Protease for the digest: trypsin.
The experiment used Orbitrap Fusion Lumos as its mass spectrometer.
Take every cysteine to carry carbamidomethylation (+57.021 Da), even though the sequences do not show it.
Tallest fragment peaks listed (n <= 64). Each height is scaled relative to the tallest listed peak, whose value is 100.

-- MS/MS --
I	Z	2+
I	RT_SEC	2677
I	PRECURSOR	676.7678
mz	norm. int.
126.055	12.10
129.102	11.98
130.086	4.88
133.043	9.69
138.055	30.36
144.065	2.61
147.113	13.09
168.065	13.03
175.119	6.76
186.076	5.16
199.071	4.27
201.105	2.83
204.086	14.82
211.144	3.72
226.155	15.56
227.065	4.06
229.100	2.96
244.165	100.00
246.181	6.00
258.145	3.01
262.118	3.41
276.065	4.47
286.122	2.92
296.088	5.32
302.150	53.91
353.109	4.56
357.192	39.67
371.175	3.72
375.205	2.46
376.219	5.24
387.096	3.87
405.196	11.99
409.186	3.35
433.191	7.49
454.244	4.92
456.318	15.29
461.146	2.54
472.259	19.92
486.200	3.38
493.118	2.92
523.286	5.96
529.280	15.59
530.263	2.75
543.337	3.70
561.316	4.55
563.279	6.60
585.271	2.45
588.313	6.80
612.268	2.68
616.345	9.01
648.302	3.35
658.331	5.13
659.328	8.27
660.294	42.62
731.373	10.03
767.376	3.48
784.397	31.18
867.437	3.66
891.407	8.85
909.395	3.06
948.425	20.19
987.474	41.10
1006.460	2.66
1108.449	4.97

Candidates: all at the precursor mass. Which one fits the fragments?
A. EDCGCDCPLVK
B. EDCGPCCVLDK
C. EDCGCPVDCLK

Option A.

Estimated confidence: 99%
Fragment assignments: 948.425 -> y8+, 456.318 -> y4+, 147.113 -> y1+, 129.102 -> y1-H2O+, 731.373 -> y6+, 133.043 -> imm C(cam), 616.345 -> y5+, 891.407 -> y7+, 246.181 -> y2+, 1108.449 -> y9+, 130.086 -> y1-NH3+, 227.065 -> b2-H2O+, 387.096 -> b3-H2O+